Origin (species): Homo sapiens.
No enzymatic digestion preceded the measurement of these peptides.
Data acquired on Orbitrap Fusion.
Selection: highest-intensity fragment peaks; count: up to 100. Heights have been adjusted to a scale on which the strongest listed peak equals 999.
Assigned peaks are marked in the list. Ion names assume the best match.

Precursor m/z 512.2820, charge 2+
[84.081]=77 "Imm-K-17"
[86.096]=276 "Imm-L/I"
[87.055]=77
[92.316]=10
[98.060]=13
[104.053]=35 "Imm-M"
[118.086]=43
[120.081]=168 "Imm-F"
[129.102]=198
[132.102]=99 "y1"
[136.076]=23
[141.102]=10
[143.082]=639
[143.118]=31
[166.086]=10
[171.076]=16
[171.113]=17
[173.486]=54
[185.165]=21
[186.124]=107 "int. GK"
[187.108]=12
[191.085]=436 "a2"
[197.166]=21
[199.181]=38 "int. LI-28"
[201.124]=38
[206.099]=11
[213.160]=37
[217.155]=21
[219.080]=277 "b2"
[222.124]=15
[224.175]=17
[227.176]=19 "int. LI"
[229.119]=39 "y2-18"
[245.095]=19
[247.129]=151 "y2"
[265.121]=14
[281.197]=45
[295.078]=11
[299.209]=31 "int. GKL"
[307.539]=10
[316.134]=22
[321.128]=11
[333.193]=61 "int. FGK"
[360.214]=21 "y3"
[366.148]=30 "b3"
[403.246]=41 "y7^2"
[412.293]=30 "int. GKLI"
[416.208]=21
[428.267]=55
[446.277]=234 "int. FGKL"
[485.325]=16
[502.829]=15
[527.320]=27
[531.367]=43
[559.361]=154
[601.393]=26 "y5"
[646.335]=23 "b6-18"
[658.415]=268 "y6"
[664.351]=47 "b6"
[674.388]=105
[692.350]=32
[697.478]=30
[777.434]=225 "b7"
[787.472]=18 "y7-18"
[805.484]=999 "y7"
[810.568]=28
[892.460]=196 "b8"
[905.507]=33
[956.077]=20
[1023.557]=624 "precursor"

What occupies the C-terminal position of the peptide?
L/I = leucine or isoleucine.

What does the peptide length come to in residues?
Residues: 9.

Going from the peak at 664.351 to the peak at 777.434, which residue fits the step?
The gap comes to 113.083. The residue that fits is leucine or isoleucine (L/I), residue mass 113.084.

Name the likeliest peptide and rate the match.
SMFGKLIDL, 99%

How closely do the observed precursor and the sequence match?
Error in ppm: +2.3 (calculated m/z 512.2808).

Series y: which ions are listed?
y1, y2, y3, y5, y6 and y7.

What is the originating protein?
Integrator complex subunit 14 (INTS14, Q96SY0), residues 199 to 207.